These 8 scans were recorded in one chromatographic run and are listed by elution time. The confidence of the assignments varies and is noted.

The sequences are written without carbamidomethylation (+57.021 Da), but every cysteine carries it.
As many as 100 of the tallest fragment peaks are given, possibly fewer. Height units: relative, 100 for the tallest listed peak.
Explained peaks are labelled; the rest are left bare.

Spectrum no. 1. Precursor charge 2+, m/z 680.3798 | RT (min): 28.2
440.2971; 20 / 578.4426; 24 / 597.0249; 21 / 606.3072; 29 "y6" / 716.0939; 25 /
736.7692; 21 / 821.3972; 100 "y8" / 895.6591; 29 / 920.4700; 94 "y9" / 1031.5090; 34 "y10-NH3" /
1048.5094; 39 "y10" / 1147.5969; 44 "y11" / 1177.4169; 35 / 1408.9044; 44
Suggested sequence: VLVQVNTSGEVSK (prob. 0.90)
Chemical formula: C58H102N16O21 | Intensity explained: 61%

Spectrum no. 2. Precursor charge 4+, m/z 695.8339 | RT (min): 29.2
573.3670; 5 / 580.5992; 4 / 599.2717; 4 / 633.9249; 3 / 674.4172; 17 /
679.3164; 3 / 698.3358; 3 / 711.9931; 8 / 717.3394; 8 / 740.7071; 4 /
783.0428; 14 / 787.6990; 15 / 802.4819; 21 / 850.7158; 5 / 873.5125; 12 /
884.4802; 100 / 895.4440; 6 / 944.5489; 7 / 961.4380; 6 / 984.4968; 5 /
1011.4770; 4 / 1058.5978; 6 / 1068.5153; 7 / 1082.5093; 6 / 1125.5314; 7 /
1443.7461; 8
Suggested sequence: unidentified

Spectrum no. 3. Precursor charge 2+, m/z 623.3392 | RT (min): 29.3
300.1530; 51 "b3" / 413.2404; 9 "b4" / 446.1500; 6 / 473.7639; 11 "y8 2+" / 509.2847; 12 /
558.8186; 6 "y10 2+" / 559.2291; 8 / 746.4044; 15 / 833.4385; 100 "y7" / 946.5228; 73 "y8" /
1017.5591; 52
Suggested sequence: EIGLLEESISR (prob. 0.90)
Chemical formula: C53H92N14O20 | Intensity explained: 73%

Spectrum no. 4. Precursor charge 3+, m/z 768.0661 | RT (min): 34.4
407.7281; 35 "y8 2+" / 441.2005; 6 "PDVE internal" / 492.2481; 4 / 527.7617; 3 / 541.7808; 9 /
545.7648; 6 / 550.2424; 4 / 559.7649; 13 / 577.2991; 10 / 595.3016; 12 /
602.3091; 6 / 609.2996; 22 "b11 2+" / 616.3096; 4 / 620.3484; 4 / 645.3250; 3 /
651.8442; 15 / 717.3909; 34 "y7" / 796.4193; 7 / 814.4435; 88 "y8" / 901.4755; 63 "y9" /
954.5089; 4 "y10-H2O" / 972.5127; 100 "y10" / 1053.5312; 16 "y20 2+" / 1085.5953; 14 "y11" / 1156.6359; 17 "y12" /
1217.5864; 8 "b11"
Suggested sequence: VPDVEKPSFM[+15.9949]AIASPPSLASSR (prob. 0.90)
Chemical formula: C101H164N26O33S | Intensity explained: 80% | Protein: F9L1.8 protein (FNRL, Q9XI55) | Taxon: Arabidopsis thaliana

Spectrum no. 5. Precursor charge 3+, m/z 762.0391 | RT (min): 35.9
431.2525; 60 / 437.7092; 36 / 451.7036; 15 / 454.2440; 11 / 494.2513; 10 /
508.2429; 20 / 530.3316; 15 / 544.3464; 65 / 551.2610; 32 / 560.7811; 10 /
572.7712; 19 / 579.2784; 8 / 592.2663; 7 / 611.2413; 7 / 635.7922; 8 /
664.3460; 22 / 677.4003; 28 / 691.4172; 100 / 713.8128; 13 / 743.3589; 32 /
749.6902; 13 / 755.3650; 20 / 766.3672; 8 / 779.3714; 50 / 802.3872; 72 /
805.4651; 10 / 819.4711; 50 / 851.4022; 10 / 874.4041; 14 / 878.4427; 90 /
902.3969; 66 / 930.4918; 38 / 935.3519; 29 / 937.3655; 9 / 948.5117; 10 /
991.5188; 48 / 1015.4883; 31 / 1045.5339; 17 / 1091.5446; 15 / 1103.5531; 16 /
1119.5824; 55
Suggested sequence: unidentified

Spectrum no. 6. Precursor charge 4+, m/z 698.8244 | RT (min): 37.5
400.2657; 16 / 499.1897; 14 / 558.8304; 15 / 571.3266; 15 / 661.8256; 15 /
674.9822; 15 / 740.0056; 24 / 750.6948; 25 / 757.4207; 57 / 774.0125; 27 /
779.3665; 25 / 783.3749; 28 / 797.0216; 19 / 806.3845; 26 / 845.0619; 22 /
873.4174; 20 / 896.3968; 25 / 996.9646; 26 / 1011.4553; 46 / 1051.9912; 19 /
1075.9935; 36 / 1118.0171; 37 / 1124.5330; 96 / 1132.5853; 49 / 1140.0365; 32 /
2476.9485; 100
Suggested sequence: no confident match

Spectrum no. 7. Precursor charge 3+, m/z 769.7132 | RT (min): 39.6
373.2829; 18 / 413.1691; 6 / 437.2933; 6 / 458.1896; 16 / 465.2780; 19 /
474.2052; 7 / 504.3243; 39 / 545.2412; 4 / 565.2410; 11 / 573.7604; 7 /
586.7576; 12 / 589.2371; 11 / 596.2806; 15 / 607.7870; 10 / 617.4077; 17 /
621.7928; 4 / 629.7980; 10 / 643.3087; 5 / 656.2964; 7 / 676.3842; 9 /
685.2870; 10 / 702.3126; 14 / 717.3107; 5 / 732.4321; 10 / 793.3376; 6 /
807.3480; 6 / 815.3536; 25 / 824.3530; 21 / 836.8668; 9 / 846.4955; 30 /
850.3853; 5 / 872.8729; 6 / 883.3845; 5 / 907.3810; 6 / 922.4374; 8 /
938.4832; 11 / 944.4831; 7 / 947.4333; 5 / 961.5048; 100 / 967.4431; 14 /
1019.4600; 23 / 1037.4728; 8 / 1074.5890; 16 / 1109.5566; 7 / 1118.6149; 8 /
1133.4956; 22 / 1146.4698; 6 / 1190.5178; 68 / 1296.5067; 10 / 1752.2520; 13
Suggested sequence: not identified

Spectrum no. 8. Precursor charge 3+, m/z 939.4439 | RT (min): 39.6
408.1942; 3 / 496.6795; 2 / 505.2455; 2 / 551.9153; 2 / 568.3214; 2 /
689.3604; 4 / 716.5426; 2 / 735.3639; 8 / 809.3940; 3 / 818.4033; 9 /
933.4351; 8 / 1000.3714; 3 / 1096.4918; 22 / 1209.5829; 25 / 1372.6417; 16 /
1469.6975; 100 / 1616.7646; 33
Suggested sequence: not identified

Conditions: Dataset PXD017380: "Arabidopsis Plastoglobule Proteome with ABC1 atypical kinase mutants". Organism: Arabidopsis thaliana. Enzymatic digestion was performed using trypsin. The mass spectrometer was Q Exactive.